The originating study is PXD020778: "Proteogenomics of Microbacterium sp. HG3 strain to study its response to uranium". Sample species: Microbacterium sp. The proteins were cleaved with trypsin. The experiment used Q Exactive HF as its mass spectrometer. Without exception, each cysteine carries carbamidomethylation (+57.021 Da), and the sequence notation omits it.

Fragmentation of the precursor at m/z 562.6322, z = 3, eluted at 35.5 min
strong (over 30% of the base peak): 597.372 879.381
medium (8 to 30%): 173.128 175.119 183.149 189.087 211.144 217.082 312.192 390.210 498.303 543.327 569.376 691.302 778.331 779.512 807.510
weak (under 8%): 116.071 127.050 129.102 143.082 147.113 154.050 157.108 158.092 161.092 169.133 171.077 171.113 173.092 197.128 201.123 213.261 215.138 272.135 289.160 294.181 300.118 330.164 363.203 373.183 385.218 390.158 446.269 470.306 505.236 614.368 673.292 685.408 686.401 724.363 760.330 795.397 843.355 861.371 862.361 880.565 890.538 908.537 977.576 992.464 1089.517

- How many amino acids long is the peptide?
  Length: 15 residues.

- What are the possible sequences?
  RVELVPITSEGDTNR [99%]

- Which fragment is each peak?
  y1 175.119, y2 289.160, y3 390.210, y4 505.236, y6 691.302, y7 778.331, y8 879.381, y9 992.464, y10 1089.517, b3 385.218, b4 498.303, b5 597.372, b7 807.510, y1-H2O 157.108, y1-NH3 158.092, y2-NH3 272.135, y3-NH3 373.183, y6-H2O 673.292, y8-H2O 861.371, y8-NH3 862.361, b8-H2O 890.538, b8-NH3++ 446.269, b9-H2O 977.576, a4 470.306, a5 569.376, a7 779.512, internal TS-CO 161.092, internal VP-CO 169.133, internal TS-H2O 171.077, internal PI-CO 183.149, internal TS 189.087, internal VP 197.128, internal PI 211.144, internal IT 215.138, internal SE 217.082, internal PIT-H2O 294.181, internal PIT 312.192

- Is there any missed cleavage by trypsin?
  1 in total, after R1.

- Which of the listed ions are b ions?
  b3, b4, b5 and b7.

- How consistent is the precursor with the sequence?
  The theoretical m/z is 562.6321, which gives an error of +0.2 ppm.